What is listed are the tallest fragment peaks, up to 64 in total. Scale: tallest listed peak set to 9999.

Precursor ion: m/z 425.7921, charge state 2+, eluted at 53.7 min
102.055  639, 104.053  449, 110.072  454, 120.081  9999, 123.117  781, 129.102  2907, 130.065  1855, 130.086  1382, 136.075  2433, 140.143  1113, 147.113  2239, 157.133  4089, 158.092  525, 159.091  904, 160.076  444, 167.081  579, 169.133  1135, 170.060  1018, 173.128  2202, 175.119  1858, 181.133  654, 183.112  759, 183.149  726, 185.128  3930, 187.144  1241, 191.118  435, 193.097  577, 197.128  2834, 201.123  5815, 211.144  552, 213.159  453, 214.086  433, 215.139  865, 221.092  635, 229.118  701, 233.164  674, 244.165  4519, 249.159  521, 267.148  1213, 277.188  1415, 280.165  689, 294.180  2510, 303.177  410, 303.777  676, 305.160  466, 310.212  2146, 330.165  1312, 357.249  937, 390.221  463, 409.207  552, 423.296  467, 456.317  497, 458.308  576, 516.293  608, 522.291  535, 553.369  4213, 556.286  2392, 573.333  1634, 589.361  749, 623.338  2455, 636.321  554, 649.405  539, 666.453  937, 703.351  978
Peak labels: y1 at 147.11, y2 at 244.17, y3 at 357.25, y4 at 456.32, y5 at 553.37, y5^2+ at 277.19, y6 at 666.45, b2 at 185.13, y1-18 at 129.10, y1-17 at 130.09, a2 at 157.13, int. IPV at 310.21, int. LIPV at 423.30
Best hit: ALIPVLPK
Est. probability: 99%
Chemical formula: C42H75N9O9 | Calculated mass: 849.5688 Da | Precursor mass error: +1.0 ppm | Matched intensity: 32% | Bond coverage: 6 of 7 | Protein match: polyribonucleotide nucleotidyltransferase (LOC116297014, A0A6P8HZY3) | Protein positions: 450-457 | Measured neutral mass: 849.570 Da | Residues the ladder does not order: A1-L2

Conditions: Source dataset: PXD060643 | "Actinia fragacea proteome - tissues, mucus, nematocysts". This sample is of Actinia fragacea origin. The digesting enzyme was trypsin. Tandem mass spectra were obtained on Q Exactive HF.